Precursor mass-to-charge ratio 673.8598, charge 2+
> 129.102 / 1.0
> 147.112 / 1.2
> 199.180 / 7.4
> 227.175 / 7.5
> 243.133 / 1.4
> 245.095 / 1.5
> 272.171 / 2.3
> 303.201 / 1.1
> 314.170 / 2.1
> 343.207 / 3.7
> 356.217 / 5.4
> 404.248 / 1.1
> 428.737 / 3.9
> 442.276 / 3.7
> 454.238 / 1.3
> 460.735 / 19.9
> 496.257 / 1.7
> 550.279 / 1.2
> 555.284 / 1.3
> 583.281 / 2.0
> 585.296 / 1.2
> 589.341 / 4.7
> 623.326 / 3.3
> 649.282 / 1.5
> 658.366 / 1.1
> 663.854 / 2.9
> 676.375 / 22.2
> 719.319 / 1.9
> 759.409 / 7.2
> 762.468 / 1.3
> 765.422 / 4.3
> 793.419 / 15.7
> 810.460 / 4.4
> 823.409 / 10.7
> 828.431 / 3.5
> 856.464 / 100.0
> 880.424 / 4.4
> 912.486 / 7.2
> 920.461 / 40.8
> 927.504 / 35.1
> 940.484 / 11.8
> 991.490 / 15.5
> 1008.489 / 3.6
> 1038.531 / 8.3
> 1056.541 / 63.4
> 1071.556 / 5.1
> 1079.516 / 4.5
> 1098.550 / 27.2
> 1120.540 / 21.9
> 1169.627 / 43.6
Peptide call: ILEAPM(+15.99)SFVAPR
Match probability: 0.99
Modified residues: oxidation on M6
Residues whose order the peaks leave open: P11-R12
Annotated peaks: 199.180 [a2+], 227.175 [b2+], 272.171 [y2+], 314.170 [internal LEA], 343.207 [y3+], 356.217 [b3+], 428.737 [y8-CH4SO++], 442.276 [y4+], 460.735 [y8++], 496.257 [y9++], 589.341 [y5+], 658.366 [y6-H2O+], 676.375 [y6+], 759.409 [y7-CH4SO+], 823.409 [y7+], 856.464 [y8-CH4SO+], 920.461 [y8+], 927.504 [y9-CH4SO+], 991.490 [y9+], 1056.541 [y10-CH4SO+], 1120.540 [y10+], 1169.627 [y11-CH4SO+]

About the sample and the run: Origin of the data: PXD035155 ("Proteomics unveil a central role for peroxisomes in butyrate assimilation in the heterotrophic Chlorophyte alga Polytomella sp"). This sample is of Polytomella sp. SAG 198.80 origin. Recorded for this sample: strain: SAG 198.80; material: cells; medium: HBP medium with butyrate (1 gC/L); time: exponential growth phase. The protein sample was treated with trypsin for digestion. Analysis was carried out on Q Exactive HF.